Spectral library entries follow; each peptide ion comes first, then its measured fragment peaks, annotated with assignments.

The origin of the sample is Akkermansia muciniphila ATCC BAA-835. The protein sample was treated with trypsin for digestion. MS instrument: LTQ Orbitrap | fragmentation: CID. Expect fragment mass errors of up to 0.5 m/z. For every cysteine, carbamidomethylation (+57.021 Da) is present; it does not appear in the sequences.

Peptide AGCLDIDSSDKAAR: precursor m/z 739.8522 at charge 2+
246.16 -> 0.04 y2
288.98 -> 0.19 b3
310.92 -> 0.04
317.22 -> 0.05 y3
389.16 -> 0.08
401.96 -> 0.06 b4
404.07 -> 0.05
445.41 -> 0.47 y4
446.32 -> 0.04 y4 isotope
471.36 -> 0.05
481.94 -> 0.05
486.98 -> 0.04
488.92 -> 0.06
499.01 -> 0.17 b5-H2O
517.07 -> 0.34 b5
518.11 -> 0.05 b5 isotope
539.08 -> 0.09 y10++
539.71 -> 0.08
560.14 -> 0.08 y5
583.98 -> 0.05
585.24 -> 0.05
596.04 -> 0.22 y11++
602.10 -> 0.07 a6
611.99 -> 0.06
630.13 -> 0.26 b6
632.18 -> 0.05
647.48 -> 0.13 y6
667.00 -> 0.06
667.68 -> 0.05
674.35 -> 0.05
675.86 -> 0.34 y12++
676.58 -> 0.10
685.11 -> 0.06
694.43 -> 0.06
699.21 -> 0.04
704.32 -> 0.17 y13++
705.20 -> 0.04
716.66 -> 0.10
717.39 -> 0.06
721.80 -> 0.12
722.51 -> 0.09
730.63 -> 0.26 prec-H2O++
731.36 -> 0.18
734.49 -> 0.18 y7
831.64 -> 0.12
832.47 -> 0.04
848.92 -> 0.10
849.69 -> 1.00 y8
961.75 -> 0.05
962.43 -> 0.61 y9
963.65 -> 0.24
1016.04 -> 0.04
1033.42 -> 0.05
1034.06 -> 0.22
1035.36 -> 0.06
1059.40 -> 0.06 y10-H2O
1060.35 -> 0.06
1077.48 -> 0.74 y10
1078.42 -> 0.22 y10 isotope
1162.37 -> 0.06 b11
1190.44 -> 0.21 y11
1191.47 -> 0.07 y11 isotope
1233.50 -> 0.04 b12
1304.47 -> 0.11 b13
Confidence: 99%

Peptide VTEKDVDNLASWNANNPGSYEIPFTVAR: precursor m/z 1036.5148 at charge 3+
668.79 -> 0.18 y12++
669.53 -> 0.15
690.44 -> 1.00 y6
691.53 -> 0.14 y6 isotope
725.96 -> 0.09 y13++
787.29 -> 0.06 b7
803.54 -> 0.19 y7
818.84 -> 0.07 y15++
875.20 -> 0.15 y16++
875.99 -> 0.06
877.78 -> 0.16 b16-NH3++ or b16-H2O++
886.31 -> 0.26 b16++
925.79 -> 0.07 b17-H2O++
932.47 -> 0.18 y8
934.95 -> 0.10 b17++
960.60 -> 0.07
963.49 -> 0.08 b18++
968.46 -> 0.19 y17++
985.99 -> 0.08
998.38 -> 0.10
1007.09 -> 0.13 b19++
1012.12 -> 0.35 y18++
1013.21 -> 0.07
1014.23 -> 0.15 b9
1015.27 -> 0.07 b9 isotope
1018.26 -> 0.08
1019.27 -> 0.10
1024.73 -> 0.07
1060.37 -> 0.07
1070.54 -> 0.07
1079.88 -> 0.11 b20-NH3++ or b20-H2O++
1085.37 -> 0.33 b10
1086.40 -> 0.10 b10 isotope
1088.53 -> 0.08 b20++
1095.29 -> 0.14 y9
1135.47 -> 0.11
1144.33 -> 0.17
1152.79 -> 0.17 b21++
1153.57 -> 0.14
1160.98 -> 0.06 y21++
1172.36 -> 0.09 b11
1182.66 -> 0.08 y10
1183.80 -> 0.07 y10 isotope
1191.66 -> 0.13
1192.57 -> 0.21
1200.77 -> 0.72 b22-H2O++ or b22-NH3++
1201.77 -> 0.26
1209.36 -> 0.72 b22++
1209.97 -> 0.64
1243.87 -> 0.07
1336.54 -> 0.51 y12
1337.75 -> 0.15
1358.27 -> 0.24
1359.82 -> 0.11
1423.44 -> 0.06
1431.56 -> 0.11 b26++
1450.66 -> 0.08 y13
1467.30 -> 0.10 b27++
1472.65 -> 0.08 b13
1543.47 -> 0.06 b14
1657.34 -> 0.06
1754.52 -> 0.07
1771.42 -> 0.22
1772.46 -> 0.09
Confidence: 99%